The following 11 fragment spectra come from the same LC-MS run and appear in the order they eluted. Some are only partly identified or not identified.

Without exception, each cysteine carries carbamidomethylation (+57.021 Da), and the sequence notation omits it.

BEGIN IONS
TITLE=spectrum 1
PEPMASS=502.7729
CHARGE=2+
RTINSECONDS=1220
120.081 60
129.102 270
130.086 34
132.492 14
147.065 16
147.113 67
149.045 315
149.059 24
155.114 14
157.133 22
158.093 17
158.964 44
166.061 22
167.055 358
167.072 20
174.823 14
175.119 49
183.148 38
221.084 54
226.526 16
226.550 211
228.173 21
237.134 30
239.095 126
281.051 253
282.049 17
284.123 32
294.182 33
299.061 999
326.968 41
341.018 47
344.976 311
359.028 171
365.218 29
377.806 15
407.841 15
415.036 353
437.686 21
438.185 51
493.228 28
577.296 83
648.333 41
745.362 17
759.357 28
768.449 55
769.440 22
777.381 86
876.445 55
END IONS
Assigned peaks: 120.081 [imm(F)] | 129.102 [y1-H2O] | 130.086 [y1-NH3] | 147.113 [y1] | 228.173 [b2] | 294.182 [y2] | 365.218 [y3] | 577.296 [y5] | 648.333 [y6] | 759.357 [y7-H2O] | 777.381 [y7] | 876.445 [y8]
Candidate sequences:
1. KVEAPDAFK (very likely, 90%)
Elemental formula: C46H73N11O14 | Calculated monoisotopic mass: 1003.5338 Da | Matched intensity: 17% | Backbone bonds with an ion: 7 of 8 | Precursor neutral mass: 1003.531 Da | Order taken from the database: P5-D6

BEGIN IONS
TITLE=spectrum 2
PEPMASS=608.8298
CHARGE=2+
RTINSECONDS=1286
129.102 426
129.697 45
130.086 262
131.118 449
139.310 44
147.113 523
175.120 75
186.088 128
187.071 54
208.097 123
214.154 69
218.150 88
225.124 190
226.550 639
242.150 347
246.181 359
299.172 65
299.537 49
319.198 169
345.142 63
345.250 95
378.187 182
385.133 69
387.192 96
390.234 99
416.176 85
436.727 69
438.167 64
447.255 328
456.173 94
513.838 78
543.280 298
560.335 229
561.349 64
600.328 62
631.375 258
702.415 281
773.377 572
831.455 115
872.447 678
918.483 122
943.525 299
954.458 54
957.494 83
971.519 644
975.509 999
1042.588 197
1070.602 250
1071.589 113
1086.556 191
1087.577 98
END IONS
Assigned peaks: 129.102 [y1-H2O] | 130.086 [y1-NH3] | 147.113 [y1] | 186.088 [int QG] | 214.154 [a2] | 218.150 [y2] | 225.124 [b2-NH3] | 242.150 [b2] | 299.172 [b3] | 319.198 [y3] | 345.142 [int GSEA] | 390.234 [y4] | 447.255 [y5] | 543.280 [y12-H2O++] | 560.335 [y6] | 631.375 [y7] | 702.415 [y8] | 831.455 [y9] | 918.483 [y10] | 957.494 [y11-H2O] | 975.509 [y11]
Candidate sequences:
1. IQGSEAAIGATAK (near certain, 99%)
Elemental formula: C51H89N15O19 | Calculated monoisotopic mass: 1215.6459 Da | Matched intensity: 47% | Backbone bonds with an ion: 11 of 12 | Precursor neutral mass: 1215.645 Da | Order taken from the database: I1-Q2

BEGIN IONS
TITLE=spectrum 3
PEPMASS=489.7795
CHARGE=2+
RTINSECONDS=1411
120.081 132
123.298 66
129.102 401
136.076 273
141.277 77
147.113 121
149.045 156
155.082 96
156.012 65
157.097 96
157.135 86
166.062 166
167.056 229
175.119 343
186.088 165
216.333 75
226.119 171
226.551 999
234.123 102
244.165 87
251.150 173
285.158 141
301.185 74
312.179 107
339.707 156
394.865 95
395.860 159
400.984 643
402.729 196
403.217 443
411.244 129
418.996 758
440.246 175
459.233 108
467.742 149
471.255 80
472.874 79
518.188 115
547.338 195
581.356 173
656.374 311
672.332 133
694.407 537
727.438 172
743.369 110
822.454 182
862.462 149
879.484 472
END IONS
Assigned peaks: 120.081 [imm(F)] | 129.102 [a2] | 147.113 [y1] | 157.097 [b2] | 244.165 [y2] | 285.158 [b3] | 403.217 [y6-NH3++] | 440.246 [y7++] | 547.338 [y4] | 694.407 [y5] | 822.454 [y6] | 862.462 [y7-NH3] | 879.484 [y7]
Candidate sequences:
1. VGQFFRPK (near certain, 99%)
Elemental formula: C47H71N13O10 | Calculated monoisotopic mass: 977.5447 Da | Matched intensity: 31% | Backbone bonds with an ion: 6 of 7 | Precursor neutral mass: 977.544 Da | Order taken from the database: F5-R6

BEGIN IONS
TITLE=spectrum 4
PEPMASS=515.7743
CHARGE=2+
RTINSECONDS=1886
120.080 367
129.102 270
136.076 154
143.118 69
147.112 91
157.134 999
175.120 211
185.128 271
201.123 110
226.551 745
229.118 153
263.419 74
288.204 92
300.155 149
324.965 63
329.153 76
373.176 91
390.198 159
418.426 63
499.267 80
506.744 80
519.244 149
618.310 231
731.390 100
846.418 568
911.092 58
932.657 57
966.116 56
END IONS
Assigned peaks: 129.102 [y1-H2O] | 147.112 [y1] | 157.134 [a2] | 185.128 [b2] | 201.123 [int ID-CO] | 229.118 [int ID] | 300.155 [b3] | 373.176 [y3-NH3] | 390.198 [y3] | 519.244 [y4] | 618.310 [y5] | 731.390 [y6] | 846.418 [y7]
Candidate sequences:
1. AIDLVENEK (near certain, 99%)
Elemental formula: C44H75N11O17 | Calculated monoisotopic mass: 1029.5342 Da | Matched intensity: 60% | Backbone bonds with an ion: 6 of 8 | Precursor neutral mass: 1029.534 Da | Order taken from the database: A1-I2, N7-E8

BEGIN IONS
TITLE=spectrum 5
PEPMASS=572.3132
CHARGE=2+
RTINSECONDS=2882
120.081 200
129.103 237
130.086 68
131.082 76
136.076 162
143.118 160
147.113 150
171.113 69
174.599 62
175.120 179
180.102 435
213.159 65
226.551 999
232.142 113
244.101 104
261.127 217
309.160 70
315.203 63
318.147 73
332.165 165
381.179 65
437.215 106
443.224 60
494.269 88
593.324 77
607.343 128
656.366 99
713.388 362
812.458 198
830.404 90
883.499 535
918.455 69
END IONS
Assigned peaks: 175.120 [y1] | 232.142 [y2] | 261.127 [b2] | 318.147 [int M[Oxidation]AV] | 332.165 [b3] | 443.224 [y4-NH3] | 656.366 [y6] | 713.388 [y7] | 812.458 [y8] | 883.499 [y9]
Candidate sequences:
1. LM[Oxidation]AVGPVVEGR (near certain, 99%)
Elemental formula: C49H86N14O15S | Calculated monoisotopic mass: 1142.6118 Da | Matched intensity: 36% | Backbone bonds with an ion: 6 of 10 | Precursor neutral mass: 1142.612 Da | Order taken from the database: L1-M2, P6-E9

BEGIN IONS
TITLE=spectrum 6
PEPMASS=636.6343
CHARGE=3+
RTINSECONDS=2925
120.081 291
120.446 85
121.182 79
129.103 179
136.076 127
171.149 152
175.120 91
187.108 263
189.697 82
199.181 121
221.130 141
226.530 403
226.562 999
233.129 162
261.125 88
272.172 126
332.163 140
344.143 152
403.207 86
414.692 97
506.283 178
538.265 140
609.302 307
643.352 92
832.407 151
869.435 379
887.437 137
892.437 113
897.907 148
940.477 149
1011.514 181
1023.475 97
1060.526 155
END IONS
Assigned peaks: 120.081 [imm(F)] | 175.120 [y1] | 261.125 [y4-NH3++] | 538.265 [y4] | 609.302 [y5] | 643.352 [b6] | 892.437 [y7] | 897.907 [y15++]
Candidate sequences:
1. LGTQSREDEPWAFESR (very likely, 90%)
Elemental formula: C82H122N24O29 | Calculated monoisotopic mass: 1906.8810 Da | Matched intensity: 21% | Backbone bonds with an ion: 6 of 15 | Precursor neutral mass: 1906.881 Da | Order taken from the database: G2-R6, E7-E9, P10-W11, F13-S15

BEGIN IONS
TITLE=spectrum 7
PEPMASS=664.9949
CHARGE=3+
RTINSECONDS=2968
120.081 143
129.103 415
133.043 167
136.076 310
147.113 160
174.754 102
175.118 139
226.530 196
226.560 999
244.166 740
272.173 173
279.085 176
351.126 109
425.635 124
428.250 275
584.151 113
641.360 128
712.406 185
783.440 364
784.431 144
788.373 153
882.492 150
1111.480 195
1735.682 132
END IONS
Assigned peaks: 120.081 [b3-H2O++] | 129.103 [y1-H2O] | 133.043 [imm(C(cam))] | 136.076 [imm(Y)] | 147.113 [y1] | 244.166 [y2] | 641.360 [b7] | 712.406 [b8] | 783.440 [b9] | 788.373 [y8] | 882.492 [b10] | 1111.480 [y10]
Candidate sequences:
1. KAGGVVEAAVCYSGDVADPK (very likely, 90%)
Elemental formula: C85H137N23O30S | Calculated monoisotopic mass: 1991.9622 Da | Matched intensity: 54% | Backbone bonds with an ion: 7 of 19 | Precursor neutral mass: 1991.963 Da | Order taken from the database: K1-E7, C11-Y12, S13-D18

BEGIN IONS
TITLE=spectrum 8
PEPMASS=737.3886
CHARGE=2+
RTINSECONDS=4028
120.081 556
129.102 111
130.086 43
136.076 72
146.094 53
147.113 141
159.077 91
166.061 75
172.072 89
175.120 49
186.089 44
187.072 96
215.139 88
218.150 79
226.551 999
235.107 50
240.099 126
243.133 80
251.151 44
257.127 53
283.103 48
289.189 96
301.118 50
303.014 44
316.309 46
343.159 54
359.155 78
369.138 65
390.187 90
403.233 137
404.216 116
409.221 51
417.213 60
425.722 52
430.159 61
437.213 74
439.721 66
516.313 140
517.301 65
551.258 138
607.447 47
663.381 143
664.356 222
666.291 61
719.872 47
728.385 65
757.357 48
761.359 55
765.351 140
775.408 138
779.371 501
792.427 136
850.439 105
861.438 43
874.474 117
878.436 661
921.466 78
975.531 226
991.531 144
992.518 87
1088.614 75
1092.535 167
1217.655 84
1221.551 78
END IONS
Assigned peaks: 120.081 [imm(F)] | 240.099 [b2-NH3] | 257.127 [b2] | 359.155 [y3] | 369.138 [b3-NH3] | 664.356 [y11-H2O++] | 728.385 [precursor-H2O++] | 775.408 [y6] | 874.474 [y7] | 975.531 [y8] | 1088.614 [y9] | 1217.655 [y10]
Candidate sequences:
1. QQEITVFRIPEN (near certain, 99%)
Elemental formula: C65H104N18O21 | Calculated monoisotopic mass: 1472.7623 Da | Matched intensity: 23% | Backbone bonds with an ion: 6 of 11 | Precursor neutral mass: 1472.763 Da | Order taken from the database: F7-I9, P10-N12

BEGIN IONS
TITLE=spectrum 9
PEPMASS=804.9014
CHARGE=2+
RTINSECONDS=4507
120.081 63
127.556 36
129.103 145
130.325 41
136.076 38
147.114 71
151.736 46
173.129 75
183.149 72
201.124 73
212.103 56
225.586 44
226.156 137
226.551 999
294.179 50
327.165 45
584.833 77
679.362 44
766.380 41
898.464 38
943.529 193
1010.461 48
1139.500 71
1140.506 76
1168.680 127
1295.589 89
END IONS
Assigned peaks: 136.076 [imm(Y)] | 173.129 [a2] | 201.124 [b2] | 679.362 [y5] | 1010.461 [y8] | 1139.500 [y9] | 1140.506 [y9 13C] | 1295.589 [y11]
Candidate sequences:
1. SLIGVEDTDMYPIR (very likely, 90%)
Elemental formula: C70H113N17O24S | Calculated monoisotopic mass: 1607.7865 Da | Matched intensity: 18% | Backbone bonds with an ion: 5 of 13 | Precursor neutral mass: 1607.788 Da | Order taken from the database: S1-L2, G4-V5, D7-D9, M10-R14

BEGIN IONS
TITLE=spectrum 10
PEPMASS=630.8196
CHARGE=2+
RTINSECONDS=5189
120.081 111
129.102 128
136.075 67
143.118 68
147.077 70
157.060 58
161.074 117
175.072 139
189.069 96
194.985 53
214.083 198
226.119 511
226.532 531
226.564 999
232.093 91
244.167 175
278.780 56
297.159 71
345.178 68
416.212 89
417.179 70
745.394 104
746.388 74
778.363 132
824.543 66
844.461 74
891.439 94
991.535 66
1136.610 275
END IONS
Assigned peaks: 129.102 [y1-H2O] | 161.074 [a2] | 189.069 [b2] | 244.167 [y2] | 417.179 [b4] | 745.394 [y7] | 844.461 [y8]
Candidate sequences:
1. GMLDVVAEMAPK (very likely, 90%)
Elemental formula: C54H93N13O17S2 | Calculated monoisotopic mass: 1259.6254 Da | Matched intensity: 16% | Backbone bonds with an ion: 4 of 11 | Precursor neutral mass: 1259.625 Da | Order taken from the database: G1-M2, L3-D4, V6-A10, P11-K12
Further peaks fit a co-eluting peptide: SSGLAPQIPEDLWHLVK, 3+, precursor 630.68. Ions: 175.072 [b2] | 232.093 [b3] | 345.178 [b4] | 416.212 [b5] | 1136.610 [y9]

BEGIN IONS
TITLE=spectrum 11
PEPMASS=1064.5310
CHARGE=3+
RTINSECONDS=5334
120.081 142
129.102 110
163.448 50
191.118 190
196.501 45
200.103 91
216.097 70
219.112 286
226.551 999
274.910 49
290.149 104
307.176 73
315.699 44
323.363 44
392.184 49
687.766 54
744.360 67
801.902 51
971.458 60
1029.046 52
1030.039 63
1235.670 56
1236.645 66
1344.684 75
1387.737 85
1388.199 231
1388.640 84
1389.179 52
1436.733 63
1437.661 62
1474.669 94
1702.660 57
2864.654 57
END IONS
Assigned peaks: 120.081 [imm(F)] | 129.102 [y1-H2O] | 191.118 [a2] | 219.112 [b2] | 290.149 [b3] | 801.902 [y14++] | 1029.046 [y18++] | 1235.670 [y22++] | 1344.684 [b13-NH3] | 1474.669 [y13]
Candidate sequences:
1. AFAQSGCTQLAILDLKEEEAQEAAEELVK (toss-up, 60%)
Precursor neutral mass: 3190.571 Da

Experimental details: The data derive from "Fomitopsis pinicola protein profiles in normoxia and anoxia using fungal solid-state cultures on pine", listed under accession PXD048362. The sample was taken from Fomitopsis pinicola. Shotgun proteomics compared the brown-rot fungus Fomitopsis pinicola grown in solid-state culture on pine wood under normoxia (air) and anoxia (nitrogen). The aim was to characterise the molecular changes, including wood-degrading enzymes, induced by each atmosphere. Proteins run briefly into SDS-PAGE, excised as a single band, trypsin digested; peptides analysed by LC-MS/MS on an Orbitrap (Q-Exactive HF / Exploris 480). The enzyme used for digestion was trypsin. The instrument used was Orbitrap Exploris 480.